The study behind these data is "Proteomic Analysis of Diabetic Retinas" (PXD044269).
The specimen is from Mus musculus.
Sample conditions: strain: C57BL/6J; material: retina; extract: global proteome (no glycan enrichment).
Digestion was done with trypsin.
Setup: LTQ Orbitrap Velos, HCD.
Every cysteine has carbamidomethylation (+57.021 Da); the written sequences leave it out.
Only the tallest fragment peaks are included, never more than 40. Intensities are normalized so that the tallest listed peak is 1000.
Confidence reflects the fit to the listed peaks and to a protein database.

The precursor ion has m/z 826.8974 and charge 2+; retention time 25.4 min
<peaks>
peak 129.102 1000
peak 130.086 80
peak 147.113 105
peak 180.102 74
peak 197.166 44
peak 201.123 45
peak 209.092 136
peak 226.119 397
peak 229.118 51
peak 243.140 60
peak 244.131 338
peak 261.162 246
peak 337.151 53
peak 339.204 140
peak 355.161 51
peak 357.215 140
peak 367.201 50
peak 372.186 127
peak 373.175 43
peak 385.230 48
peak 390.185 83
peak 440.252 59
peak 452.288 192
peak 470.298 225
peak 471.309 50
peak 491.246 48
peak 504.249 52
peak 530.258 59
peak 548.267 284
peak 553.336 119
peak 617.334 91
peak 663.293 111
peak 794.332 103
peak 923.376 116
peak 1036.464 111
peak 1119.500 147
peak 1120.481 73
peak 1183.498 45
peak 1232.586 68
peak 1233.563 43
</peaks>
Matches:
1. IDKLM[Oxidation]IEMDGTENK | high
Mods: oxidation on M5 | Calculated monoisotopic mass: 1651.7797 Da | Share of listed intensity explained: 72% | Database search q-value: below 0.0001 | Order not fixed by the main ion series: I1-D2, T11-N13
What each peak is: 129.102 [y_1-H2O], 130.086 [y_1-NH3], 147.113 [y_1], 201.123 [a_2], 229.118 [b_2], 244.131 [y_2-NH3], 339.204 [b_3-H2O], 357.215 [b_3], 372.186 [y_3-H2O], 373.175 [y_3-NH3], 452.288 [b_4-H2O], 470.298 [b_4], 491.246 [y_4], 504.249 [internal DKLM[Oxidation]], 530.258 [y_5-H2O], 548.267 [y_5], 553.336 [b_5-CH4SO], 617.334 [b_5], 663.293 [y_6], 794.332 [y_7], 923.376 [y_8], 1036.464 [y_9], 1119.500 [y_10-CH4SO], 1183.498 [y_10], 1232.586 [y_11-CH4SO]